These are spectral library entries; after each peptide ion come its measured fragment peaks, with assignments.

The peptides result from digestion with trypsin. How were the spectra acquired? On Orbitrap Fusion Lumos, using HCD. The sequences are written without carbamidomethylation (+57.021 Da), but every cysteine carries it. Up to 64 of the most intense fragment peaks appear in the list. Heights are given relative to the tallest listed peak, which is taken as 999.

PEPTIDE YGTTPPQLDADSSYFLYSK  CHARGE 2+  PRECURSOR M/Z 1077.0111
120.0806:10 = Imm-F
136.0753:20 = Imm-Y
138.0544:20
148.4450:33
185.0916:16
204.0859:17
221.0910:13 = b2
234.1465:31 = y2
304.1284:15 = b3-18
322.1394:14 = b3
366.1397:11
377.1833:11
387.1669:23
397.2104:37 = y3
405.1776:41 = b4-18
423.1883:11 = b4
510.2932:19 = y4
551.2817:16 = int. PPQLD
657.3635:14 = y5
737.3479:14
745.3474:13 = b7
817.3929:42 = y14^2+
840.4263:11 = b8-18
856.9077:16 = y15-18^2+
858.4309:14 = b8
865.9197:999 = y15^2+
907.4480:15 = y7
916.4426:44 = y16^2+
994.4983:25 = y8
1045.9924:13
1049.9846:10
1058.9979:19
1068.0088:24 = prec-18^2+
1109.5175:18 = y9
1180.5449:25 = y10
1295.5774:52 = y11
1334.6329:22
1408.6802:47 = y12
1536.7180:18 = y13
1633.7670:65 = y14
1634.7943:22
1730.8369:99 = y15
Est. probability: 99%

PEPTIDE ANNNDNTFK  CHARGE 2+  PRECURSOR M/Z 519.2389
111.0955:65
124.3688:75
129.1022:183 = y1-18
130.0861:97 = y1-17
141.0656:212
147.1123:352 = y1
149.0447:183
158.0919:147 = a2
169.0604:317 = b2-17
178.2266:188
186.0877:581 = b2
243.3894:100
281.0517:355
294.1808:255 = y2
295.1884:123
299.0622:612
351.6403:106
363.7901:166
370.7881:154
386.1875:208
395.2308:158 = y3
415.0391:235
465.0626:112
466.6949:158
493.2186:138
493.6999:182
502.2116:361
509.2720:185 = y4
510.7317:137
624.2980:330 = y5
704.2880:98
738.3450:524 = y6
826.3563:119
835.3557:250 = y7-17
852.3847:999 = y7
894.1346:103
949.3998:158 = y8-17
977.4058:438
Est. probability: 99%